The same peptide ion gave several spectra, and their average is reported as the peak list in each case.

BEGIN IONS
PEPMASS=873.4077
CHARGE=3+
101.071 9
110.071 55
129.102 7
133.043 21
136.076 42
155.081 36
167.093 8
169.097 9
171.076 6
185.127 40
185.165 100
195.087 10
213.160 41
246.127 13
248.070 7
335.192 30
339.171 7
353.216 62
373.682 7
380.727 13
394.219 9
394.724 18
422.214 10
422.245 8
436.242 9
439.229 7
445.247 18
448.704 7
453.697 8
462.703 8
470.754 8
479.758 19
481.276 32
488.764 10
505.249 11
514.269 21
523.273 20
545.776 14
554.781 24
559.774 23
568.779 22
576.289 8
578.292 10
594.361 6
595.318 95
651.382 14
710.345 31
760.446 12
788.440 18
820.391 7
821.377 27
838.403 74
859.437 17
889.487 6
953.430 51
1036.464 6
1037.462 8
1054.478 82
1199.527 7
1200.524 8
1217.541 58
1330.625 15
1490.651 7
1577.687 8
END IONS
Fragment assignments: b2 +LV 213.16; y18-H2O^2+ 1036.46; b10-H2O^2+ 488.76; b19-NH3^2+ 1037.46; a2 185.17; Q immonium 101.07; H immonium 110.07; C(cam) immonium 133.04; Y immonium 136.08
ID: LVAM(cam)GGIGHTSC(cam)LYTDQDNQPAR(cam)
Posterior probability: 35%
Alternative assignments: LVAMGGIGH(cam)TSC(cam)LYTDQDNQPAR(cam) (20%)

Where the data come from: The biological source of the sample is Escherichia coli. Precursors were fragmented using HCD.